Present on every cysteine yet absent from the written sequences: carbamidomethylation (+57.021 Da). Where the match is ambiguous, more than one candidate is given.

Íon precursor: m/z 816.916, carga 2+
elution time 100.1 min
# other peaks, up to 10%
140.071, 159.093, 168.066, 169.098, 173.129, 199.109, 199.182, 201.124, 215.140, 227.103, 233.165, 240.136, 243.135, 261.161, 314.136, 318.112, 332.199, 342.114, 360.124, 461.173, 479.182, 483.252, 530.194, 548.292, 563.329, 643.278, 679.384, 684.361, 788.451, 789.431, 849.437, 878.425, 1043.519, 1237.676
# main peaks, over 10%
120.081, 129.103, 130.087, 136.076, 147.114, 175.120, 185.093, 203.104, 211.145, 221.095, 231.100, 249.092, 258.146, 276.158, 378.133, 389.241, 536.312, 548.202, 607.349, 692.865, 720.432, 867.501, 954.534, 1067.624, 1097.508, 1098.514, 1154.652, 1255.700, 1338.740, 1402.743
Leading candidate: TEM(ox)TSLSFLAFLEK (0.99)
Monoisotopic mass: 1631.8117 Da | Intensity explained: 77% | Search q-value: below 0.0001 | Protein match: Caspase-10 (CASP10, Q92851) | Protein positions: 145-158 | Protein's organism: Homo sapiens | Precursor neutral mass: 1631.817 Da
Identified fragments:
y8+: 954.534
y10+: 1154.652
y11+: 1255.700
y9+: 1067.624
y5+: 607.349
y7+: 867.501
a2+: 203.104
y4+: 536.312
Imm-F: 120.081
M(ox)T internal: 249.092
y6+: 720.432
b2+: 231.100
y3+: 389.241
b3+: 378.133
y1-H2O+: 129.103
y2+: 276.158
y1+: 147.114
y2-H2O+: 258.146
y12+: 1402.743
y12-CH4SO+: 1338.740
y12-H2O++: 692.865
b5-H2O+: 548.202
M(ox)T-CO internal: 221.095
y1-NH3+: 130.087
LE internal: 243.135
SL internal: 201.124
b3-CH4SO+: 314.136
LE-CO internal: 215.140
y11-H2O+: 1237.676
b3-H2O+: 360.124
b4+: 479.182
SL-CO internal: 173.129
b4-H2O+: 461.173
FLA internal: 332.199
FL-CO internal: 233.165
FL internal: 261.161

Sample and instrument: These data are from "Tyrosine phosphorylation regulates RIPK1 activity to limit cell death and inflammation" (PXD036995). The sample was prepared from Homo sapiens. Anti-Flag immunoprecipitation of overexpressed Flag-RIPK1 from HEK293T cells, SDS-PAGE, gel band excision, reduction/alkylation, in-gel trypsin digestion; nanoLC (EASY-nLC 1000, C18, 60 min) on Orbitrap Fusion, data-dependent acquisition. The sample: strain: HEK293T; material: cells; genotype: overexpression of Flag-tagged human RIPK1; treatment: anti-Flag pull-down of Flag-RIPK1; extract: anti-Flag immunoprecipitate, in-gel tryptic digest. Digestion: trypsin. Spectra were recorded on Orbitrap Fusion using HCD fragmentation.